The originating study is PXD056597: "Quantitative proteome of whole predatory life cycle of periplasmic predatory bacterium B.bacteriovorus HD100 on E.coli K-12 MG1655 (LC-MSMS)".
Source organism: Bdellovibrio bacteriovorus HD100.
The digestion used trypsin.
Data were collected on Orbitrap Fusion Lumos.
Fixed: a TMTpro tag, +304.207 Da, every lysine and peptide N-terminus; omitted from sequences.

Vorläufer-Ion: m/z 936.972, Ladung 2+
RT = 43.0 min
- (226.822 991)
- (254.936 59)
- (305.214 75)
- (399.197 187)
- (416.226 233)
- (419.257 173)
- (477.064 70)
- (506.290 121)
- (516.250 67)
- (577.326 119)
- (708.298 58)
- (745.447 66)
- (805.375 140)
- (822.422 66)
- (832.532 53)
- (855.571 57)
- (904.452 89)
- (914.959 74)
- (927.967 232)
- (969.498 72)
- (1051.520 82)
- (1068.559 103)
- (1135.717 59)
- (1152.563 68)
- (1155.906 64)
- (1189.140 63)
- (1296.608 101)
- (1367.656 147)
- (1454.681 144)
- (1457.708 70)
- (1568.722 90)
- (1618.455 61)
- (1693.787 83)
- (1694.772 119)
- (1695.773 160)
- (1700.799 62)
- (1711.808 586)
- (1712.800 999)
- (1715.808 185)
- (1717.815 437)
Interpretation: NSAGSTFVSSTNPGSR
P(correct): 0.99
Could also be: none
Formula: C71[13C]7H126N22[15N]2O29
Calculated monoisotopic mass: 1871.9298 Da
Matched intensity: 33%
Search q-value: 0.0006
Protein match: Uncharacterized protein (Bd0527, Q6MQE4)
Position in protein: 226-241
Species: Bdellovibrio bacteriovorus
Neutral mass: 1871.929 Da
Order not shown by the fragments: G4-S5, S9-N12, P13-R16
Peak identities: whole tag 305.214, y4-17 399.197, y4 416.226, b1 419.257, b2 506.290, b3 577.326, y8 805.375, b6 822.422, y9 904.452, p-18^2 927.967, b7 969.498, y10 1051.520, b8 1068.559, y11 1152.563, y13 1296.608, y14 1367.656, y15 1454.681, b12 1457.708